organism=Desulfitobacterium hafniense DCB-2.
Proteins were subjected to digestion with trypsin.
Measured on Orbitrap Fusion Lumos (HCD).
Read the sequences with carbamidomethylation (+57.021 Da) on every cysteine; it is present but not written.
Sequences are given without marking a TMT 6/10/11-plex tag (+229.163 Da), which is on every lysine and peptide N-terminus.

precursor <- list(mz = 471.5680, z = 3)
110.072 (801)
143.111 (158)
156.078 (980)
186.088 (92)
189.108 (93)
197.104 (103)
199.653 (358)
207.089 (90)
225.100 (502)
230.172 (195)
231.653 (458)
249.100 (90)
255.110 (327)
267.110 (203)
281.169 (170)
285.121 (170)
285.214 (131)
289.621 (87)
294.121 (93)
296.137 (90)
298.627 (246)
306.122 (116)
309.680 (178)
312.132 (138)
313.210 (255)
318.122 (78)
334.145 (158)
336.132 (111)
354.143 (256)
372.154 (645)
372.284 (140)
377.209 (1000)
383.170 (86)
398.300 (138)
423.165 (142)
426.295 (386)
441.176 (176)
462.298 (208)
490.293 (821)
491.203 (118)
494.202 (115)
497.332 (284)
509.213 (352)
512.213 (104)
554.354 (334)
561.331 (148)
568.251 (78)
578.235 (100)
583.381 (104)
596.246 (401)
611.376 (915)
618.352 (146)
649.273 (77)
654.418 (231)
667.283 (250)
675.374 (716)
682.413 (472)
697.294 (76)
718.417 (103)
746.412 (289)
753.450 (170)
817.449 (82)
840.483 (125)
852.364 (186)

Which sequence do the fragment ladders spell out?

Converting the precursor at m/z 471.5680 (3+) to neutral mass gives 1411.682 Da.

y ions read from the C-terminal end; the starting point is water plus a proton (19.018):
y1 156.078: +137.060 = H
y2 285.121: +129.043 = E
y3 372.154: +87.033 = S
y4 509.213: +137.059 = H
y5 596.246: +87.033 = S
y6 667.283: +71.037 = A
y? 852.364: +185.081 = a gap that could be A + N, or G + Q
MH+ minus the last y ion: 560.33 = a gap of unknown composition

b series | from N-terminus | start H+ (1.007):
b1 377.209: +376.202 = M(+15.99) with the terminal +229.16
b2 490.293: +113.084 = L/I
b3 561.331: +71.038 = A
b4 618.352: +57.021 = G
b5 675.374: +57.022 = G
b6 746.412: +71.038 = A
b7 817.449: +71.037 = A

Assigned peptide M(ox)IAGGAASHSEH, theoretical mass 1411.672 Da. The ladders do not distinguish L from I.

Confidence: confident, 99%
Peak annotations: 110.072 = Imm-H, 156.078 = y1, 186.088 = int. AGG, 197.104 = int. SH-CO, 207.089 = int. SH-H2O, 225.100 = int. SH, 230.172 = whole tag, 255.110 = y4++, 267.110 = y2-H2O, 285.121 = y2, 289.621 = y5-H2O++, 294.121 = int. SHS-H2O, 296.137 = int. ASH, 298.627 = y5++, 312.132 = int. SHS, 334.145 = y6++, 354.143 = y3-H2O, 372.154 = y3, 377.209 = b1, 383.170 = int. ASHS, 426.295 = b2-CH4SO, 441.176 = int. SHSE, 462.298 = a2, 490.293 = b2, 491.203 = y4-H2O, 497.332 = b3-CH4SO, 509.213 = y4, 554.354 = b4-CH4SO, 561.331 = b3, 578.235 = y5-H2O, 596.246 = y5, 611.376 = b5-CH4SO, 618.352 = b4, 649.273 = y6-H2O, 667.283 = y6, 675.374 = b5, 682.413 = b6-CH4SO, 718.417 = a6, 746.412 = b6, 753.450 = b7-CH4SO, 817.449 = b7, 840.483 = b8-CH4SO, 852.364 = y9